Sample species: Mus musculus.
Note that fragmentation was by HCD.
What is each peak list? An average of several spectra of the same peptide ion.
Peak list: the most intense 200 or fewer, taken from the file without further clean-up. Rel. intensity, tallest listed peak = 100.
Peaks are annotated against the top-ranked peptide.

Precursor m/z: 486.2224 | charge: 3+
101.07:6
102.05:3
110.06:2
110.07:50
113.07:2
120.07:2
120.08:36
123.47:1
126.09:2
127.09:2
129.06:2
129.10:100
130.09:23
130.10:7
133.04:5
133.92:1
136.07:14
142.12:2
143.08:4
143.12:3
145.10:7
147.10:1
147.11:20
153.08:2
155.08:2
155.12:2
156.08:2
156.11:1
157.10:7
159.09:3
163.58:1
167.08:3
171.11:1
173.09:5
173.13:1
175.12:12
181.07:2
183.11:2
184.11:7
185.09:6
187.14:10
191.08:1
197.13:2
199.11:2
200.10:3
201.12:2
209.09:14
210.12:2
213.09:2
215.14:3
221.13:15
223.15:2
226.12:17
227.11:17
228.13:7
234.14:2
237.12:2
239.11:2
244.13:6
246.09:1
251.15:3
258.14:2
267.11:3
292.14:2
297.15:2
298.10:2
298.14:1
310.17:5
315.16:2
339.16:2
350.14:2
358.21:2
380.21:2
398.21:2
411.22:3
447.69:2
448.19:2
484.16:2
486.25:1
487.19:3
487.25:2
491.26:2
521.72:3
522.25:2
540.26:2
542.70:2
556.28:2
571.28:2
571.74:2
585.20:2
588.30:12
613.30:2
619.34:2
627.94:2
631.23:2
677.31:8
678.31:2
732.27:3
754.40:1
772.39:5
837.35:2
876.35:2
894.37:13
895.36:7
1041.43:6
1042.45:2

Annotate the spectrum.
147.11: y1 +K
310.17: y2 +Y
411.22: y3 +T
540.26: y4 +E
677.31: y5 +H
339.16: y5(2+)
837.35: y6 +C[Carbamidomethyl]
894.37: y7 +G
447.69: y7(2+)
1041.43: y8 +F
571.74: y9(2+) +T
244.13: b2 +DK
315.16: b3 +A
129.10: y1-H2O
130.09: y1-NH3
522.25: y4-H2O
876.35: y7-H2O
226.12: b2-H2O
297.15: b3-H2O
298.14: b3-NH3
484.16: internal-GC[Carbamidomethyl]HE
102.05: imm. E
110.07: imm. H
120.08: imm. F
133.04: imm. C(cam)
136.07: imm. Y
130.10: y1-H2O isotope
448.19: y7(2+) isotope
678.31: y5 isotope
895.36: y7 isotope
1042.45: y8 isotope

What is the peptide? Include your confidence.
DKATFGC[Carbamidomethyl]HETYK
Reliability: 99%
Other contenders: none in contention